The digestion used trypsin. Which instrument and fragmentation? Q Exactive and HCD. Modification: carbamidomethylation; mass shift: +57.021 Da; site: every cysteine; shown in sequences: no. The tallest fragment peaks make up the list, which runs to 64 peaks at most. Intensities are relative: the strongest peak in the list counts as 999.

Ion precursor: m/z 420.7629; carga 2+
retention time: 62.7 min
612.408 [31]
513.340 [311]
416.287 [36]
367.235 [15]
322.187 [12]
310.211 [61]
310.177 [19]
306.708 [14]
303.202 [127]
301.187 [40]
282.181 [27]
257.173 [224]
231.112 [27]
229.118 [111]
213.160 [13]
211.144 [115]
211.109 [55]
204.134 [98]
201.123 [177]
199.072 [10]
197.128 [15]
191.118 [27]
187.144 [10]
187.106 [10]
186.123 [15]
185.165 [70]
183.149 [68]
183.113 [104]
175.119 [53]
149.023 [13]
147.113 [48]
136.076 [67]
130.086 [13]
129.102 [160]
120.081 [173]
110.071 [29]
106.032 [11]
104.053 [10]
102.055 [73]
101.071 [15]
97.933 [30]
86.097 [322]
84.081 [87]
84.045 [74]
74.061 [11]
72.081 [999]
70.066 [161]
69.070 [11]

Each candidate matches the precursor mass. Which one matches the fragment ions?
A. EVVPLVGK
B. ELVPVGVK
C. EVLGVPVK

Which one? A, EVVPLVGK. Count of matched b and y ions: 9 for A, 2 for B and 4 for C.

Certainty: very strong
Peak assignments: 70.066 (immonium P), 72.081 (immonium V), 84.045 (immonium E-H2O), 84.081 (immonium K-NH3), 86.097 (immonium L/I), 102.055 (a1+), 129.102 (y1-H2O+), 130.086 (y1-NH3+), 147.113 (y1+), 183.149 (internal PL-CO), 185.165 (internal LV-CO), 186.123 (y2-H2O+), 187.106 (y2-NH3+), 197.128 (internal VP), 201.123 (a2+), 204.134 (y2+), 211.109 (b2-H2O+), 211.144 (internal PL), 213.160 (internal LV), 229.118 (b2+), 257.173 (y5++), 303.202 (y3+), 306.708 (y6++), 310.177 (b3-H2O+), 310.211 (internal VPL), 367.235 (internal PLVG), 416.287 (y4+), 513.340 (y5+), 612.408 (y6+)